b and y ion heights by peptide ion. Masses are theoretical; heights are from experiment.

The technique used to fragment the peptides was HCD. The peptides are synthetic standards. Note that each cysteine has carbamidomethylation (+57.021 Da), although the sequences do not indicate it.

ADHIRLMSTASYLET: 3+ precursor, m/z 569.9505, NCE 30
120.066 96 y1
187.071 6 b2
249.108 7 y2
297.161 4 b5++
324.130 11 b3
419.224 2 b7++
437.214 4 b4
462.740 6 b8++
513.263 19 b9++
548.782 41 b10++
592.298 100 b11++
673.830 20 b12++
730.372 15 b13++
794.893 7 b14++
837.440 7 b7
1025.520 6 b9
1096.557 9 b10
1183.589 24 b11
1346.652 17 b12

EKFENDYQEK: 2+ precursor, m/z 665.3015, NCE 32
147.113 25 y1
258.145 47 b2
276.155 22 y2
404.214 20 y3
405.213 28 b3
534.256 6 b4
567.277 36 y4
600.780 22 y9++
648.299 8 b5
682.304 21 y5
763.326 7 b6
796.347 40 y6
925.390 46 y7
926.389 28 b7
1054.448 11 b8
1072.458 100 y8
1183.490 5 b9

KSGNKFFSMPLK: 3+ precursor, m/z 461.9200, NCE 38
147.113 48 y1
216.134 2 b2
260.197 21 y2
273.156 2 b3
331.685 2 b6++
357.250 100 y3
387.199 9 b4
405.219 1 b7++
448.735 2 b8++
488.290 12 y4
515.294 12 b5
575.322 16 y5
628.329 2 y11++
662.362 2 b6
722.391 23 y6
869.459 12 y7
896.462 2 b8
997.554 2 y8
1027.503 2 b9

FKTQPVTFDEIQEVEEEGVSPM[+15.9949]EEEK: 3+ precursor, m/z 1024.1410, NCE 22
147.113 5 y1
276.155 4 y2
405.198 4 y3
433.184 1 y7++
505.277 7 b4
534.241 4 y4
575.750 1 y10++
597.295 1 b10++
653.838 2 b11++
701.398 9 b6
704.793 3 y12++
717.867 3 b12++
778.329 46 y6
782.388 10 b13++
802.446 3 b7
818.848 1 y14++
831.922 14 b14++
865.361 100 y7
882.878 4 y15++
896.444 13 b15++
949.514 3 b8
960.965 15 b16++
964.429 14 y8
1021.451 47 y9
1025.486 65 b17++
1053.997 17 b18++
1064.541 1 b9
1103.531 28 b19++
1147.047 15 b20++
1150.493 16 y10
1193.584 3 b10
1269.091 1 b22++
1279.536 12 y11
1283.573 1 y22++
1306.668 4 b11
1333.613 1 b23++
1398.134 2 b24++
1408.578 16 y12
1434.726 4 b12
1462.655 2 b25++
1507.647 4 y13
1563.769 4 b13
1636.689 2 y14
1662.837 3 b14

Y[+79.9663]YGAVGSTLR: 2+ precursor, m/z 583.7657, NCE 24
175.119 4 y1
288.203 2 y2
389.251 5 y3
407.100 28 b2
462.251 6 y9++
464.122 45 b3
476.283 7 y4
533.304 90 y5
535.159 33 b4
632.373 61 y6
634.227 20 b5
691.249 2 b6
703.410 17 y7
760.431 100 y8
923.495 3 y9

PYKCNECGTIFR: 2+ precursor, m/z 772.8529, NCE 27
175.119 10 y1
261.123 19 b2
322.187 6 y2
389.218 12 b3
435.271 2 y3
549.249 9 b4
593.341 8 y5
642.795 100 y10++
724.326 39 y11++
753.371 20 y6
792.334 5 b6
882.414 11 y7
996.457 28 y8
1156.487 71 y9
1223.518 2 b10
1284.582 27 y10
1370.587 5 b11
1447.646 5 y11

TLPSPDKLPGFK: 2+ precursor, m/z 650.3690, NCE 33
147.113 15 y1
215.139 24 b2
294.181 6 y2
312.192 1 b3
351.203 4 y3
402.734 2 y7++
448.255 83 y4
451.261 100 y8++
494.777 43 y9++
543.303 97 y10++
561.340 17 y5
599.845 6 y11++
689.434 18 y6
804.461 12 y7
852.483 2 b8
901.514 86 y8
988.546 22 y9
1085.599 54 y10

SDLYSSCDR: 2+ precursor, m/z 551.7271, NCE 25
175.119 3 y1
203.066 15 b2
290.146 2 y2
316.150 44 b3
394.156 3 y6++
450.177 5 y3
450.698 12 y7++
479.214 7 b4
537.209 21 y4
566.246 3 b5
624.241 100 y5
787.304 72 y6
900.388 14 y7

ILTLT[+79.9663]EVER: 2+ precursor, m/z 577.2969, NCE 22
175.119 7 y1
227.175 47 b2
304.162 7 y2
328.223 13 b3
403.230 6 y3
441.307 1 b4
464.213 29 y7++
520.755 16 y8++
532.273 7 y4
713.287 13 y5
751.364 3 b6
826.371 12 y6
850.432 2 b7
927.418 100 y7
979.475 3 b8
1040.502 8 y8